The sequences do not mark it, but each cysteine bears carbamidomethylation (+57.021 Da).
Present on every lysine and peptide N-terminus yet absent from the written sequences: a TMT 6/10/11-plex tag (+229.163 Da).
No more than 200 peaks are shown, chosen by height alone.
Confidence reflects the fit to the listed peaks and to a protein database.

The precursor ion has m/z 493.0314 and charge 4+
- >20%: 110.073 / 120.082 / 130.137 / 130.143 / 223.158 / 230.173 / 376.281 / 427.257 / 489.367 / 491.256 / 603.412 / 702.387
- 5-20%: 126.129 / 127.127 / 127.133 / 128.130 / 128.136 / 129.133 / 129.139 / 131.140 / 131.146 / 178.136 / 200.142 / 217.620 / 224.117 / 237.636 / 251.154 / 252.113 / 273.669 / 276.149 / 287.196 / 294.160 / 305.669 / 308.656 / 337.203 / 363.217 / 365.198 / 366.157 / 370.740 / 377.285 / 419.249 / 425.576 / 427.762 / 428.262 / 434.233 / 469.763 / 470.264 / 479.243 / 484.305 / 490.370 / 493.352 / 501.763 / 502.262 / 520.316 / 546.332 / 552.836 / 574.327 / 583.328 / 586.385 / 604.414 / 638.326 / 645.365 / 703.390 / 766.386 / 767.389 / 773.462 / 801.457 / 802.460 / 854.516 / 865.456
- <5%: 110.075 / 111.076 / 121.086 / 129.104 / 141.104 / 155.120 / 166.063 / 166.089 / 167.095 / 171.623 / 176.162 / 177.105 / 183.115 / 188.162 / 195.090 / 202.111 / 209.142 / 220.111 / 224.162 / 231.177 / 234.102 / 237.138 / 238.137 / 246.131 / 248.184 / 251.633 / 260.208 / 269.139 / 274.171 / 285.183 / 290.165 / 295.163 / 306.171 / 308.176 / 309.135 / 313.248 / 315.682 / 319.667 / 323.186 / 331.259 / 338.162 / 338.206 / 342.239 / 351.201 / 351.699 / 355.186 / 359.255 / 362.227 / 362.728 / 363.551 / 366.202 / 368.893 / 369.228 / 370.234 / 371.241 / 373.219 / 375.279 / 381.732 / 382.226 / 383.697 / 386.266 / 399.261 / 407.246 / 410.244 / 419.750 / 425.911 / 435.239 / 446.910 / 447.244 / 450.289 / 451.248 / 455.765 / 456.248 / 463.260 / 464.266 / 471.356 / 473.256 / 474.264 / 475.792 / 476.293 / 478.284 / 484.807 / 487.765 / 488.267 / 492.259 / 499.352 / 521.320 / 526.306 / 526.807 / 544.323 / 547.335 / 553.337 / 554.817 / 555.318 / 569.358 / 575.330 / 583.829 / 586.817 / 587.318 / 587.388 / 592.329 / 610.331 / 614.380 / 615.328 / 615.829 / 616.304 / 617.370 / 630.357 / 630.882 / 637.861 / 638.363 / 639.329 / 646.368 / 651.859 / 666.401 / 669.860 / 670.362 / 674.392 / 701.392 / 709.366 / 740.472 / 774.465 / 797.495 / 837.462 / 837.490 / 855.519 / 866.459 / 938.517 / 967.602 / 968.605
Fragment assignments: 376.281 y1+ | 489.367 y2+ | 603.412 y3+ | 740.472 y4+ | 370.740 y4++ | 797.495 y5+ | 854.516 y6+ | 967.602 y7+ | 484.305 y7++ | 552.836 y8++ | 368.893 y8+++ | 630.882 y10++ | 666.401 y11++ | 287.196 b1+ | 434.233 b2+ | 491.256 b3+ | 638.326 b4+ | 709.366 b5+ | 766.386 b6+ | 865.456 b7+ | 501.763 b8++ | 586.817 b10++ | 615.328 b11++ | 359.255 y1-NH3+ | 471.356 y2-H2O+ | 586.385 y3-NH3+ | 362.227 y4-NH3++ | 837.490 y6-NH3+ | 419.249 y6-NH3++ | 475.792 y7-NH3++ | 544.323 y8-NH3++ | 370.234 b2-CH4SO+ | 427.257 b3-CH4SO+ | 574.327 b4-CH4SO+ | 645.365 b5-CH4SO+ | 702.387 b6-CH4SO+ | 801.457 b7-CH4SO+ | 938.517 b8-CH4SO+ | 463.260 a3+ | 610.331 a4+ | 837.462 a7+ | 167.095 int GH-CO | 195.090 int GH | 209.142 int VH-CO | 223.158 int HI-CO | 224.117 int HN-CO | 237.138 int VH | 251.154 int HI | 252.113 int HN | 294.160 int GVH | 308.176 int HIG | 309.135 int GHN | 365.198 int HNI | 366.157 int GGHN | 407.246 int GVHI | 110.073 imm(H) | 120.082 imm(F) | 230.173 tag ion | 126.129 reporter ion | 127.127 reporter ion | 127.133 reporter ion | 128.130 reporter ion | 128.136 reporter ion | 129.133 reporter ion | 129.139 reporter ion | 130.137 reporter ion | 130.143 reporter ion | 131.140 reporter ion | 131.146 reporter ion | 111.076 imm(H) M+1 | 121.086 imm(F) M+1 | 224.162 int HI-CO M+1 | 231.177 tag ion M+1 | 295.163 int GVH M+1 | 362.728 y4-NH3++ M+1 | 366.202 int HNI M+1 | 369.228 y8+++ M+1 | 371.241 y4++ M+1 | 377.285 y1+ M+1 | 419.750 y6-NH3++ M+1 | 428.262 b3-CH4SO+ M+1 | 435.239 b2+ M+1 | 464.266 a3+ M+1 | 476.293 y7-NH3++ M+1 | 484.807 y7++ M+1 | 490.370 y2+ M+1 | 492.259 b3+ M+1 | 502.262 b8++ M+1 | 553.337 y8++ M+1 | 575.330 b4-CH4SO+ M+1 | 587.318 b10++ M+1 | 587.388 y3-NH3+ M+1 | 604.414 y3+ M+1 | 615.829 b11++ M+1 | 639.329 b4+ M+1 | 646.368 b5-CH4SO+ M+1 | 703.390 b6-CH4SO+ M+1 | 767.389 b6+ M+1 | 802.460 b7-CH4SO+ M+1 | 855.519 y6+ M+1 | 866.459 b7+ M+1 | 968.605 y7+ M+1
Proposed peptide: GM[+15.9949]GFAGVHIGGHNIK, high
Molecular formula: C82[13C]8H143N23[15N]2O22S
Theoretical neutral mass: 1968.0769 Da
Precursor error: +9.9 ppm
Matched intensity: 74%
Bonds covered: 14 of 14
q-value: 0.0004
Observed mass: 1968.096 Da

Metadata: The sample derives from Desulfitobacterium hafniense DCB-2. Sample details: strain: DCB-2; material: cells; extract: OFF-Gel peptide fraction; fraction: 12. Digested with trypsin. The spectra come from Orbitrap Fusion Lumos, and fragmentation was by HCD.